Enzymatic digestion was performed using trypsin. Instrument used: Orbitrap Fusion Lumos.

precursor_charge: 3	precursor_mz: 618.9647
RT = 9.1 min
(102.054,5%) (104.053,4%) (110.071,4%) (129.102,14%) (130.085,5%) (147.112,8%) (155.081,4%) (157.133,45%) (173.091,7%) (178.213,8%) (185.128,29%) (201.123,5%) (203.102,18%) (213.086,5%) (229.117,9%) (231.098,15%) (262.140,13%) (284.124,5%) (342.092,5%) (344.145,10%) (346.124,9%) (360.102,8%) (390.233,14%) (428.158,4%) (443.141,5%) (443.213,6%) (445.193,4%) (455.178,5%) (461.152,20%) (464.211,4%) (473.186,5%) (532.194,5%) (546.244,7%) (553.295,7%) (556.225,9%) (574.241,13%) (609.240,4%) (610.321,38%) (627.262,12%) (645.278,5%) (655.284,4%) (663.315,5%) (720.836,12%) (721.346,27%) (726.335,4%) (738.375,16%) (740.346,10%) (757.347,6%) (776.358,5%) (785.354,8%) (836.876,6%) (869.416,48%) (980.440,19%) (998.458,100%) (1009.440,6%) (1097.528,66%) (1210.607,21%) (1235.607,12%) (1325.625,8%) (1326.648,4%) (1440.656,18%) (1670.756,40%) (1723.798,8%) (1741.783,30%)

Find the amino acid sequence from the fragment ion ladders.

The uncharged mass of the precursor at m/z 618.9647 (3+) is 1853.872 Da.

y ladder, starting at 19.018 for water plus a proton, read from the C-terminus:
y1 147.112: +128.094 = K
y2 262.140: +115.028 = D
y3 390.233: +128.093 = K
y4 553.295: +163.062 = Y
y5 610.321: +57.026 = G
y6 738.375: +128.054 = Q
y7 869.416: +131.041 = M
y8 998.458: +129.042 = E
y9 1097.528: +99.070 = V
y10 1210.607: +113.079 = L/I
y11 1325.625: +115.018 = D
y12 1440.656: +115.031 = D
y14 1670.756: +230.100 = a gap, perhaps E + T, or M + V
y15 1741.783: +71.027 = A
Step from the final y ion to the whole peptide (MH+): 113.10 = L/I

In the b series, reading runs from the N-terminus and begins at a proton (1.007):
b2 185.128: +184.121 = a gap, perhaps A + L/I
b 645.278: +460.150 = residues not identified by this step

From these steps alone: LA<230.100>DDLVEMQGYKDK. Any L could be I.

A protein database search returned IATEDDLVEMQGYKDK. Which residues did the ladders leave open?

230.100 Da is TE, whose residues add up to 230.090.
The peptide's calculated mass is 1853.872 Da.

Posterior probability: 99%
Peak labels: imm(E) at 102.054, imm(M) at 104.053, y1-H2O at 129.102, y1-NH3 at 130.085, y1 at 147.112, int. AT-H2O at 155.081, a2 at 157.133, int. AT at 173.091, b2 at 185.128, int. DL-CO at 201.123, int. TE-CO at 203.102, int. TE-H2O at 213.086, int. DL at 229.117, int. TE at 231.098, y2 at 262.140, int. EDD-H2O at 342.092, int. DDL at 344.145, int. TED at 346.124, int. EDD at 360.102, y3 at 390.233, int. DDLV at 443.213, int. TEDD at 461.152, int. GYKD at 464.211, int. EDDL at 473.186, y4 at 553.295, y5 at 610.321, b6-H2O at 627.262, b6 at 645.278, y11++ at 663.315, y12++ at 720.836, y6-NH3 at 721.346, y6 at 738.375, b7-H2O at 740.346, y13-H2O++ at 776.358, y13++ at 785.354, y7 at 869.416, y8-H2O at 980.440, y8 at 998.458, y9 at 1097.528, y10 at 1210.607, y11 at 1325.625, y12 at 1440.656, y14 at 1670.756, y15-H2O at 1723.798, y15 at 1741.783